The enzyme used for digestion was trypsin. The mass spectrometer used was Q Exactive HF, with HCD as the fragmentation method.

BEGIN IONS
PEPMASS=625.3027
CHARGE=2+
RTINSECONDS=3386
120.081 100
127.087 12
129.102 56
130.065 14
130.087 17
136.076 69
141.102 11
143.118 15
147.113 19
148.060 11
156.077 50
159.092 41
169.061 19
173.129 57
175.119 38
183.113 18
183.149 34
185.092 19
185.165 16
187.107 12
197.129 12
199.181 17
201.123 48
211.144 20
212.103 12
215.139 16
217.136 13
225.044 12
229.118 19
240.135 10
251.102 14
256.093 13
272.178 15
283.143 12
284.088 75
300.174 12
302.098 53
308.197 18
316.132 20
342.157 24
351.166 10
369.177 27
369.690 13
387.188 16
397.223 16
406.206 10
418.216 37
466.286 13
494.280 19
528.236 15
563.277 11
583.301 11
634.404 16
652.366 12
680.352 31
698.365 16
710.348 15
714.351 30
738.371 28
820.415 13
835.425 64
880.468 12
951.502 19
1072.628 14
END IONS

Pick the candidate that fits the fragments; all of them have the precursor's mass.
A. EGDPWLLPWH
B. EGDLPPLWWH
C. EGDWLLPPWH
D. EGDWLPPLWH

Option B: EGDLPPLWWH. Matching the b and y ions to the spectrum gives 3 for A, 8 for B, 4 for C and 3 for D.

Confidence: very high, 99%
Fragment matches:
284.088,b3-18
835.425,y6
302.098,b3
156.077,y1
159.092,imm W
418.216,y6^2
680.352,internal PPLWW
738.371,y5
342.157,y2
494.280,internal PPLW
169.061,b2-18
308.197,internal LPP
397.223,internal PLW
528.236,y3
369.690,y5^2
583.301,internal PLWW